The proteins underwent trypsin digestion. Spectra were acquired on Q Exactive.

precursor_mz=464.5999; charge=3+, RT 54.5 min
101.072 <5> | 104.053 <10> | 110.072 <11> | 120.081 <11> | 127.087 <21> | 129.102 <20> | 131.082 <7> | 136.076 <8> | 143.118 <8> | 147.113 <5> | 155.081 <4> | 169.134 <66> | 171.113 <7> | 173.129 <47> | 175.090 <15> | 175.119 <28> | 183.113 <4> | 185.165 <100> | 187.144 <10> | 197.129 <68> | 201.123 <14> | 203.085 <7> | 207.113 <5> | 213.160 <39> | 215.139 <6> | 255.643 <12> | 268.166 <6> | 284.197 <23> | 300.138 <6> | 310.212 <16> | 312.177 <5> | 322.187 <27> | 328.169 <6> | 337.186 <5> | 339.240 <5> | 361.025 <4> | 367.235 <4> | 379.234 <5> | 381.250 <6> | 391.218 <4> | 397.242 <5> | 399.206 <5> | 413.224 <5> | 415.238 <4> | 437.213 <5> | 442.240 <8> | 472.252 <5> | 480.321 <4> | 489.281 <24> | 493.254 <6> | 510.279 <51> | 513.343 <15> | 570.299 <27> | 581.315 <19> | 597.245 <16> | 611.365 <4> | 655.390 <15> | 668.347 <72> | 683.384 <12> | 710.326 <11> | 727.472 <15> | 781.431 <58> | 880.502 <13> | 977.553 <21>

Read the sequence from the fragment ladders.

The precursor, m/z 464.5999 with charge state 3+, has neutral mass 1390.778 Da.

Beginning at water plus a proton (19.018), read the y ions from the C-terminus:
y1 175.119: +156.101 = R
y2 312.177: +137.058 = H
y3 413.224: +101.047 = T
y4 510.279: +97.055 = P
y5 581.315: +71.036 = A
y6 668.347: +87.032 = S
y7 781.431: +113.084 = L/I
y8 880.502: +99.071 = V
y9 977.553: +97.051 = P
From the final y ion to the whole peptide (MH+): 414.23 = an unread stretch

b series from the N-terminal end, starting value H+ (1.007):
b2 213.160: +212.153 = a gap consistent with L/I + V
b3 284.197: +71.037 = A
b4 415.238: +131.041 = M

So far the sequence reads {212.153}AMPVLSAPTHR, with masses in place of the unread parts. Any L could be I.

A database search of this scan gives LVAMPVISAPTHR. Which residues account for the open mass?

The gap of 212.153 is LV, calculated 212.152.
Whole peptide: calculated 1390.775 Da, measured 1390.778.

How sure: 0.99
Ion assignments:
104.053  imm M
110.072  imm H
143.118  internal-VA-CO
169.134  internal-PV-CO
171.113  internal-VA
173.129  internal-IS-CO
175.090  internal-AM-CO
175.119  y1
183.113  internal-IS-H2O
185.165  a2
197.129  internal-PV
201.123  internal-IS
203.085  internal-AM
213.160  b2
255.643  y4^2
284.197  b3
300.138  internal-AMP
310.212  internal-PVI
312.177  y2
328.169  internal-MPV
391.218  y7^2
397.242  internal-PVIS
399.206  internal-VAMP
413.224  y3
415.238  b4
489.281  y9^2
493.254  y4-NH3
510.279  y4
581.315  y5
668.347  y6
781.431  y7
880.502  y8
977.553  y9